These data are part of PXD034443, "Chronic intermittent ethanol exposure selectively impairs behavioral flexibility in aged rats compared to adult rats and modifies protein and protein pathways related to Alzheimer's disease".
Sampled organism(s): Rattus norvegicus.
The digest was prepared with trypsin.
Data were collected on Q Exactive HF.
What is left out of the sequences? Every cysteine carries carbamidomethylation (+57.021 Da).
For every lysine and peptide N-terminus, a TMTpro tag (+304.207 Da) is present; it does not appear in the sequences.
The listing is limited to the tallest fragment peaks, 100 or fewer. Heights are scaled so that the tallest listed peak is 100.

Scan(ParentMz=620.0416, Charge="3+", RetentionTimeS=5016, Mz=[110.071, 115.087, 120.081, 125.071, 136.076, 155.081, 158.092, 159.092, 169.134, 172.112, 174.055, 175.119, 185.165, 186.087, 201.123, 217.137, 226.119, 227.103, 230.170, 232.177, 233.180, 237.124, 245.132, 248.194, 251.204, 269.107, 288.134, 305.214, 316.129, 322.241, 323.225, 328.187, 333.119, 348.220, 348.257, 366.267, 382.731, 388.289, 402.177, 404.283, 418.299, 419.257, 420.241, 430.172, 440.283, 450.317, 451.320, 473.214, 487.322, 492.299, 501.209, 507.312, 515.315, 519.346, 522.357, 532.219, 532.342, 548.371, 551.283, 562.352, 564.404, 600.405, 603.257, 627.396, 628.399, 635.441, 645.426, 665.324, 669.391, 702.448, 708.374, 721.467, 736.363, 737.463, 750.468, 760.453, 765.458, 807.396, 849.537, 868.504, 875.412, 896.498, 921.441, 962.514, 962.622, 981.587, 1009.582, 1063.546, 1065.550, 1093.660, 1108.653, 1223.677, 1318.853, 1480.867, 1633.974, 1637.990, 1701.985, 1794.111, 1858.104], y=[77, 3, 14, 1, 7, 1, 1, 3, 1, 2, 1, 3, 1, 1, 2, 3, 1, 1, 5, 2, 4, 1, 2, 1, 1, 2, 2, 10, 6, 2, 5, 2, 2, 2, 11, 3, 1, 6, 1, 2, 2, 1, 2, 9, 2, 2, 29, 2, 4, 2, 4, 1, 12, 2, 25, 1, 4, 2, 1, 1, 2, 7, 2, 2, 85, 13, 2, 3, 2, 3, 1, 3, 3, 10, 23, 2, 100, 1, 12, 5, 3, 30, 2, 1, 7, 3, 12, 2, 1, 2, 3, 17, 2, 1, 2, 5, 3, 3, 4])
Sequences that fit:
#1 E(-h2o)VLHMLVDLAK: probable
Modified residues: dehydration on E1; Mass error: -0.7 ppm; Share of listed intensity explained: 72%; Cleavages seen: 9 of 10; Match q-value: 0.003; Source protein: Glucose-6-phosphate isomerase (Gpi, Q6P6V0); Position in protein: 63-73; Observed mass: 1857.103 Da; Order not shown by the fragments: E1-V2
Interpreted peaks: 110.071 = H immonium; 217.137 = internal ML-CO; 245.132 = internal ML; 269.107 = internal HM; 305.214 = cleaved tag; 328.187 = internal LVD; 451.320 = y1; 487.322 = a2; 515.315 = b2; 522.357 = y2; 600.405 = a3; 628.399 = b3; 635.441 = y3; 737.463 = a4; 750.468 = y4; 765.458 = b4; 849.537 = y5; 868.504 = a5; 896.498 = b5; 962.622 = y6; 981.587 = a6; 1009.582 = b6; 1093.660 = y7; 1108.653 = b7; 1223.677 = b8; 1858.104 = p